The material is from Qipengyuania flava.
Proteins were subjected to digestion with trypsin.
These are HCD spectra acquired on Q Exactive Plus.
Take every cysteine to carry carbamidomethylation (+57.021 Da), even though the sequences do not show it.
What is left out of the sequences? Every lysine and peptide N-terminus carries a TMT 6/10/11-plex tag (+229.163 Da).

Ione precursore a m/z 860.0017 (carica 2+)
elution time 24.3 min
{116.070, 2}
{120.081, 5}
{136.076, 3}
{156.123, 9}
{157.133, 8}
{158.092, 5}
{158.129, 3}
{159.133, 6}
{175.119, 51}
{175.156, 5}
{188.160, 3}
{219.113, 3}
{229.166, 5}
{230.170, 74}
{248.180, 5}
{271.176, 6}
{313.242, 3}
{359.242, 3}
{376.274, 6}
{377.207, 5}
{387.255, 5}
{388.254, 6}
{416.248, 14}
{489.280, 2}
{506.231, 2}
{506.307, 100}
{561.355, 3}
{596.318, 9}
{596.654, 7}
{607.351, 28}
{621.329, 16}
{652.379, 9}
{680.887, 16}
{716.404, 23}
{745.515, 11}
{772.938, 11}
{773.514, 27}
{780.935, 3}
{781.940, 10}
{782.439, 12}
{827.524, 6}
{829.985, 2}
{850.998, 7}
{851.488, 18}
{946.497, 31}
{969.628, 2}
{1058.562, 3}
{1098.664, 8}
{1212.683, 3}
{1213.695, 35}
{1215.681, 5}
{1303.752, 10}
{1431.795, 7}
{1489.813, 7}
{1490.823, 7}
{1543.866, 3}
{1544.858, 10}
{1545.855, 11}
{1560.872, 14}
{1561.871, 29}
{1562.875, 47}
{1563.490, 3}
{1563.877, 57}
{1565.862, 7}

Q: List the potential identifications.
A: WKPVEDFAIR, probability 99%

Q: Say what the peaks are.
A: 120.081 is imm F, 158.092 is y1-NH3, 175.119 is y1, 219.113 is internal FA, 230.170 is cleaved tag, 271.176 is y2-NH3, 359.242 is y3, 388.254 is a1, 416.248 is b1, 489.280 is y4-NH3, 506.307 is y4, 607.351 is b6 2+, 621.329 is y5, 652.379 is y9 2+, 680.887 is b7 2+, 716.404 is b8 2+, 745.515 is a2, 772.938 is b9 2+, 773.514 is b2, 850.998 is parent-H2O 2+, 851.488 is parent-NH3 2+, 946.497 is y8, 969.628 is b4, 1098.664 is b5, 1213.695 is b6, 1303.752 is y9, 1431.795 is b8